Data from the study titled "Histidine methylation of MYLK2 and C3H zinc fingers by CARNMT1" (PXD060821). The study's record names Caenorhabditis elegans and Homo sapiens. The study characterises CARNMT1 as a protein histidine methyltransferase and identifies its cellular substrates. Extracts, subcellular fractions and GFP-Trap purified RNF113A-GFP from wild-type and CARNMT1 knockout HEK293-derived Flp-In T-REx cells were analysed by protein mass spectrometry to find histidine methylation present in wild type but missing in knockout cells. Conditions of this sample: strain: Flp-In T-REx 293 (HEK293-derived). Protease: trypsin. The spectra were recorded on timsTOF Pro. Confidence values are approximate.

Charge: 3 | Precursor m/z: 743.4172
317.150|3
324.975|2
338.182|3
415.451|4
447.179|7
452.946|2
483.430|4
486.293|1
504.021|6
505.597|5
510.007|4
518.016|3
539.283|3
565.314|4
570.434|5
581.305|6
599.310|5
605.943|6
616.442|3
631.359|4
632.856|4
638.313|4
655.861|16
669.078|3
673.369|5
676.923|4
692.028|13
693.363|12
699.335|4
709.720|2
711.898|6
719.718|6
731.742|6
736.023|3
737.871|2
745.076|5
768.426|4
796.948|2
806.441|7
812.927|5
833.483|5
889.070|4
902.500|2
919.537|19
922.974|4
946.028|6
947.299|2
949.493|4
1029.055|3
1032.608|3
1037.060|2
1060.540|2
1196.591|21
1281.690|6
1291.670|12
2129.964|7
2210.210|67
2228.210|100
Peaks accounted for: {"y_2": 338.182, "y_4": 565.314, "y_5": 693.363, "y_6": 806.441, "y_7": 919.537, "y_8": 1032.608, "y_10(2+)": 631.359, "y_17(2+)": 1037.060, "b_10": 1196.591, "b_12(2+)": 711.898, "b_13(2+)": 768.426, "b_16(2+)": 946.028, "y_7-17": 902.500, "b_8-18": 949.493, "b_9-18(2+)": 539.283, "b_11-18": 1291.670, "parent": 2228.210}
Best hit: [+42.0106]-LHNKPTFSQTILIQNIYR (35%)
Precursor neutral mass: 2227.230 Da